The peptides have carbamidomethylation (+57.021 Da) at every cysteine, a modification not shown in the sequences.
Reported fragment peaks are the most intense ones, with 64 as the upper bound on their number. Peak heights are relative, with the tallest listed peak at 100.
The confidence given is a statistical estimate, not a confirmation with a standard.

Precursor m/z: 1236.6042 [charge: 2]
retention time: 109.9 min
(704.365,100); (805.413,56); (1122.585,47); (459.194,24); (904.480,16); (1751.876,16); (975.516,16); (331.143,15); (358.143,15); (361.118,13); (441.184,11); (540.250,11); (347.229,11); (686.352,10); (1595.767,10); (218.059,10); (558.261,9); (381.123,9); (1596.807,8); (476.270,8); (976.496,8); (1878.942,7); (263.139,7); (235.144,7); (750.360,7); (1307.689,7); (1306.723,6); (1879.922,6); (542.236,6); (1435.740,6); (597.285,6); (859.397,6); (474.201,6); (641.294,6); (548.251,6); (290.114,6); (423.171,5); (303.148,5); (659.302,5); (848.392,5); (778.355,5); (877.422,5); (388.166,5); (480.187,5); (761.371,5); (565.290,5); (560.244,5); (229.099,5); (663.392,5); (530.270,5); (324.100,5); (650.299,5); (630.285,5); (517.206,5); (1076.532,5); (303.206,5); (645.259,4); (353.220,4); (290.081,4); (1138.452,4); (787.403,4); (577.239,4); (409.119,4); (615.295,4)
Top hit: VYCGLGAGVCEAIFAVTPMETVK
Confidence in the match: almost certain
Mods: only the fixed ones
Precursor error: +1.6 ppm
Share of listed intensity explained: 69%
Cleavages seen: 16 of 22
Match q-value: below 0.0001
From protein: Citrate transport protein (g.42918, A0A1B6GPJ7)
Position in protein: 129-151
Precursor neutral mass: 2471.194 Da
Identified fragments: 218.059 int(CG) | 229.099 int(PM) | 235.144 a(2) | 263.139 b(2) | 290.081 int(CE) | 324.100 int(YC) | 331.143 int(CGL) | 347.229 y(3) | 358.143 int(PME) | 361.118 int(CEA) | 381.123 int(YCG) | 388.166 int(CGLG) | 423.171 b(3) | 474.201 int(CEAI) | 476.270 y(4) | 480.187 b(4) | 558.261 int(PMETV) | 650.299 b(6) | 686.352 y(6)-H2O | 704.365 y(6) | 750.360 a(8) | 778.355 b(8) | 787.403 y(7)-H2O | 805.413 y(7) | 877.422 b(9) | 904.480 y(8) | 975.516 y(9) | 1122.585 y(10) | 1435.740 y(13) | 1595.767 y(14) | 1751.876 y(16) | 1879.922 y(18)

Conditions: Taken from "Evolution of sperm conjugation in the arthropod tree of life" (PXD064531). The sample: organism: Cuerna striata; material: spermatostyles (pooled from several males); extract: SDS-PAGE gel slice, in-gel tryptic digest; fraction: gel slice 4. Peptides were generated by digestion with trypsin. Note that the instrument was Orbitrap Fusion Lumos.